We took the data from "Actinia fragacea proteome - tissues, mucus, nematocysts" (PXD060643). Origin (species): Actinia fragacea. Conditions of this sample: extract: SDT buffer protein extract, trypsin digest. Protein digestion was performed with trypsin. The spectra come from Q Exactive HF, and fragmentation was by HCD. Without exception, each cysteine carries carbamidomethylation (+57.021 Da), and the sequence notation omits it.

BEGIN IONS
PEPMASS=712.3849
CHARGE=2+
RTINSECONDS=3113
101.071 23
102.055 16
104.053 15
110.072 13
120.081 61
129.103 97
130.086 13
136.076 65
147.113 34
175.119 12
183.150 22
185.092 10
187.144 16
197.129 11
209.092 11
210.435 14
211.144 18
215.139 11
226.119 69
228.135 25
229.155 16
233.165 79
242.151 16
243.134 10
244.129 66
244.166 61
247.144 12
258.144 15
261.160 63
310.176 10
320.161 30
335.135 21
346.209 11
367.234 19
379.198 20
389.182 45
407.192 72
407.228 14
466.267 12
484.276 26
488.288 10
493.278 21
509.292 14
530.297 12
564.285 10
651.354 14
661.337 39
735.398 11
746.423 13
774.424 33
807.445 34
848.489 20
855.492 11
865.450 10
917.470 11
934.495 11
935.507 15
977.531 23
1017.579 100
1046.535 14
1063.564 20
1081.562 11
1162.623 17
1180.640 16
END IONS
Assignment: DKYPIGVYMLPK (near certain, 99%)
Modified residues: none
Molecular formula: C68H106N14O17S
Theoretical neutral mass: 1422.7581 Da
Share of listed intensity explained: 51%
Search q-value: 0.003
Protein: Adenosylhomocysteinase (LOC116299112, A0A6P8I4X0)
Neutral mass: 1422.755 Da
Residues the ladder does not order: D1-K2, P4-I5, G6-V7, M9-L10
What each peak is: 104.053 -> immonium M, 129.103 -> y1-H2O, 130.086 -> y1-NH3, 136.076 -> immonium Y, 147.113 -> y1, 226.119 -> b2-H2O, 244.129 -> b2, 244.166 -> y2, 320.161 -> int. GVY, 367.234 -> int. PIGV, 379.198 -> a3, 389.182 -> b3-H2O, 407.192 -> b3, 488.288 -> y4, 509.292 -> y9++, 530.297 -> int. PIGVY, 651.354 -> y5, 661.337 -> int. PIGVYM, 807.445 -> y7, 1017.579 -> y9, 1180.640 -> y10